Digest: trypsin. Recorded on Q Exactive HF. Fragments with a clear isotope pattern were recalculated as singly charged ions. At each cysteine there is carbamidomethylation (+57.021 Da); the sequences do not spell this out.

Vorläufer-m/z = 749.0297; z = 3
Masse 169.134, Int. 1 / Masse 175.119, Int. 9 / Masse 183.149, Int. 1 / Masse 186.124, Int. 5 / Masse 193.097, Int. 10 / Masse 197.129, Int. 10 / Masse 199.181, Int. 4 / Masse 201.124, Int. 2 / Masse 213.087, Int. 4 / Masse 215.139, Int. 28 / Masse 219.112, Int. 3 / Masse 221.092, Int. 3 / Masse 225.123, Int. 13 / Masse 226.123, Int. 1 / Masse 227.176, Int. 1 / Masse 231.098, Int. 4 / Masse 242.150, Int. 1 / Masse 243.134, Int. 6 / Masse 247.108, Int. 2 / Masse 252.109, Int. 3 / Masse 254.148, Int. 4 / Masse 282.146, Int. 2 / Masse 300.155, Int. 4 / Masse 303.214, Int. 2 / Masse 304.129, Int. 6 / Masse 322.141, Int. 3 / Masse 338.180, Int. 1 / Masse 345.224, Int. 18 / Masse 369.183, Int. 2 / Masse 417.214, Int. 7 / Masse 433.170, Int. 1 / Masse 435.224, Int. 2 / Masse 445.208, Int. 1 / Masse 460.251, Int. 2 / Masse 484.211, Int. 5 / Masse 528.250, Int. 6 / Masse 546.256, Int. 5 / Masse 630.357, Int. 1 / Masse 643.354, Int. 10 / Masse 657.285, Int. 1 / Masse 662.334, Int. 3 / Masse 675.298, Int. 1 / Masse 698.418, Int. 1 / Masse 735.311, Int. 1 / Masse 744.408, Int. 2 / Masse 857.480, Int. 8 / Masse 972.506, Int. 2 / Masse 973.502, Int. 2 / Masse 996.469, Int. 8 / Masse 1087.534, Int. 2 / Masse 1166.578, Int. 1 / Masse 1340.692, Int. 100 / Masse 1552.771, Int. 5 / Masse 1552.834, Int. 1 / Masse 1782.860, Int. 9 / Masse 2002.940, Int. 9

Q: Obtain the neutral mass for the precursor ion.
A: (m/z − 1.00728) × 3 = 2244.067 Da.

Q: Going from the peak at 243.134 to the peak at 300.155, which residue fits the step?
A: The gap equals 57.021 and corresponds to glycine (G), which has a residue mass of 57.021.

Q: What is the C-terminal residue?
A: R, arginine.

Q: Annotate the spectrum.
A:
175.119,y1
345.224,y3
460.251,y4
630.357,y6
857.480,y8
972.506,y9
1087.534,y10
1340.692,y12
1552.771,y14
1782.860,y16
2002.940,y18
243.134,b2
300.155,b3
662.334,y12-NH3++
225.123,b2-H2O
282.146,b3-H2O
445.208,b4-H2O
546.256,b5-H2O
675.298,b6-H2O
215.139,a2
193.097,int. GY-CO
213.087,int. PD
221.092,int. GY
231.098,int. TE
304.129,int. GYT-H2O
322.141,int. GYT
435.224,int. LGYT
484.211,int. DPRD
973.502,y9 M+1

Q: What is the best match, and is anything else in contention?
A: {"ELGYTEPDPRDDLNGLDVAR": 0.99}